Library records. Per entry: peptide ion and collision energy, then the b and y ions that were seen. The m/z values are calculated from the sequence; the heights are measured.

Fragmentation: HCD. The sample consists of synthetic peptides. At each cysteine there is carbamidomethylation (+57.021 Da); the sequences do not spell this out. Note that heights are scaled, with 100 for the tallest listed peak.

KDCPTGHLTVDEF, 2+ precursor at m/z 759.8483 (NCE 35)
166.086 61% = y1 / 244.129 24% = b2 / 295.129 9% = y2 / 398.674 100% = b7^2 / 404.160 36% = b3 / 410.156 9% = y3
455.216 55% = b8^2 / 505.740 71% = b9^2 / 555.274 14% = b10^2 / 558.272 5% = y10^2 / 602.260 9% = b5 / 612.788 80% = b11^2
659.282 27% = b6 / 677.309 24% = b12^2 / 796.341 68% = b7 / 860.415 6% = y7 / 909.425 35% = b8 / 1010.472 15% = b9
1018.484 3% = y9 / 1109.541 6% = b10 / 1115.537 9% = y10 / 1224.568 9% = b11 / 1390.594 6% = y12

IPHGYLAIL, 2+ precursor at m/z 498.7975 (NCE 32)
132.102 47% = y1 / 211.144 2% = b2 / 245.186 15% = y2 / 348.203 6% = b3 / 405.224 6% = b4 / 568.288 20% = b5
681.372 14% = b6 / 752.409 100% = b7 / 865.493 12% = b8

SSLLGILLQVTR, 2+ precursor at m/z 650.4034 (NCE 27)
175.071 4% = b2 / 175.119 9% = y1 / 276.167 9% = y2 / 288.155 32% = b3 / 375.235 11% = y3 / 401.239 18% = b4
458.261 14% = b5 / 503.294 26% = y4 / 506.829 5% = y9^2 / 563.371 4% = y10^2 / 571.345 17% = b6 / 616.378 45% = y5
684.429 11% = b7 / 729.462 63% = y6 / 797.513 3% = b8 / 842.546 20% = y7 / 899.567 100% = y8 / 1012.651 23% = y9
1024.640 3% = b10

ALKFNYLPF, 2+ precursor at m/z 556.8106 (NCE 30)
185.128 3% = b2 / 263.139 100% = y2 / 313.223 1% = b3 / 376.223 2% = y3 / 460.292 1% = b4 / 539.286 1% = y4
574.335 3% = b5 / 737.398 11% = b6 / 800.398 3% = y6 / 850.482 19% = b7 / 928.493 1% = y7

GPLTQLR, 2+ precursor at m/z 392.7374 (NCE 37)
155.081 94% = b2 / 175.119 51% = y1 / 288.203 17% = y2 / 416.262 23% = y3 / 517.309 100% = y4 / 630.393 71% = y5

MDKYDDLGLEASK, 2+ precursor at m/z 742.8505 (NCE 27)
147.113 37% = y1 / 234.145 26% = y2 / 305.182 16% = y3 / 375.170 16% = b3 / 434.225 16% = y4 / 538.233 32% = b4
547.309 5% = y5 / 604.330 32% = y6 / 619.817 100% = y11^2 / 653.260 16% = b5 / 677.330 32% = y12^2 / 717.414 26% = y7
768.287 16% = b6 / 832.441 26% = y8 / 881.371 11% = b7 / 947.468 58% = y9 / 1051.476 5% = b9 / 1110.531 89% = y10
1238.626 11% = y11 / 1353.653 5% = y12

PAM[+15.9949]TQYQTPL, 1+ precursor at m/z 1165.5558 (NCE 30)
169.097 12% = b2 / 229.155 19% = y2 / 316.133 100% = b3 / 417.180 38% = b4 / 545.239 82% = b5 / 708.302 50% = b6
836.361 42% = b7 / 937.408 35% = b8

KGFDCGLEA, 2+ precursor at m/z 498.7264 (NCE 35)
186.124 3% = b2 / 219.098 10% = y2 / 304.628 3% = b5^2 / 333.192 9% = b3 / 448.219 21% = b4 / 608.250 7% = b5
665.271 100% = b6 / 778.355 72% = b7 / 907.398 16% = b8

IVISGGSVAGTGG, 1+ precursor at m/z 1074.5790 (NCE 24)
213.160 5% = b2 / 291.130 2% = y4 / 326.244 5% = b3 / 362.167 10% = y5 / 413.276 5% = b4 / 461.235 12% = y6
470.297 3% = b5 / 527.319 13% = b6 / 548.267 11% = y7 / 605.289 11% = y8 / 614.351 39% = b7 / 662.310 29% = y9
713.419 68% = b8 / 749.342 55% = y10 / 784.456 100% = b9 / 841.478 37% = b10 / 862.427 38% = y11 / 942.525 57% = b11
961.495 2% = y12 / 999.547 19% = b12

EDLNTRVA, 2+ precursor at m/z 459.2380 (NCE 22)
189.123 16% = y2 / 245.077 35% = b2 / 280.661 6% = y5^2 / 337.203 21% = y6^2 / 345.224 27% = y3 / 358.161 8% = b3
365.180 4% = b6^2 / 394.717 2% = y7^2 / 414.714 9% = b7^2 / 446.272 75% = y4 / 472.204 3% = b4 / 560.315 100% = y5
673.399 44% = y6 / 729.353 10% = b6 / 788.426 8% = y7 / 828.421 1% = b7

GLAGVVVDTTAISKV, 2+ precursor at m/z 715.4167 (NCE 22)
171.113 11% = b2 / 242.150 13% = b3 / 246.181 10% = y2 / 299.171 15% = b4 / 333.213 29% = y3 / 398.240 71% = b5
446.297 10% = y4 / 497.308 39% = b6 / 516.800 2% = y10^2 / 517.334 7% = y5 / 566.335 2% = y11^2 / 594.845 1% = y12^2
596.377 18% = b7 / 618.382 4% = y6 / 630.364 13% = y13^2 / 656.877 17% = b14^2 / 711.404 4% = b8 / 719.430 7% = y7
812.451 3% = b9 / 834.457 31% = y8 / 913.499 2% = b10 / 933.525 65% = y9 / 984.536 5% = b11 / 1032.594 100% = y10
1097.620 14% = b12 / 1131.662 10% = y11 / 1184.652 7% = b13 / 1188.683 16% = y12 / 1259.721 5% = y13

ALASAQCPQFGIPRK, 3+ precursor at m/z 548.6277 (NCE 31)
147.113 17% = y1 / 185.128 100% = b2 / 256.166 16% = b3 / 343.198 3% = b4 / 400.267 54% = y3 / 414.235 3% = b5
471.780 21% = y8^2 / 513.351 5% = y4 / 551.795 36% = y9^2 / 570.372 35% = y5 / 615.824 22% = y10^2 / 651.343 37% = y11^2
694.859 62% = y12^2 / 717.441 23% = y6 / 730.377 96% = y13^2 / 749.385 5% = b14^2 / 786.919 2% = y14^2 / 845.499 6% = y7
942.552 85% = y8 / 1102.583 24% = y9 / 1230.641 5% = y10

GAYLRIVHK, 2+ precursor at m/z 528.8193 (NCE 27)
129.066 3% = b2 / 147.113 56% = y1 / 284.172 43% = y2 / 292.129 8% = b3 / 383.240 6% = y3 / 387.237 1% = b7^2
455.767 68% = b8^2 / 496.324 3% = y4 / 500.309 5% = y8^2 / 561.314 9% = b5 / 652.425 10% = y5 / 674.398 12% = b6
765.509 9% = y6 / 773.467 96% = b7 / 910.526 100% = b8

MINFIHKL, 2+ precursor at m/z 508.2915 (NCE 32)
132.102 13% = y1 / 245.132 36% = b2 / 260.197 31% = y2 / 359.175 20% = b3 / 386.229 10% = y6^2 / 397.256 76% = y3
442.771 9% = y7^2 / 506.243 5% = b4 / 510.340 21% = y4 / 657.408 23% = y5 / 756.386 3% = b6 / 771.451 100% = y6
884.535 29% = y7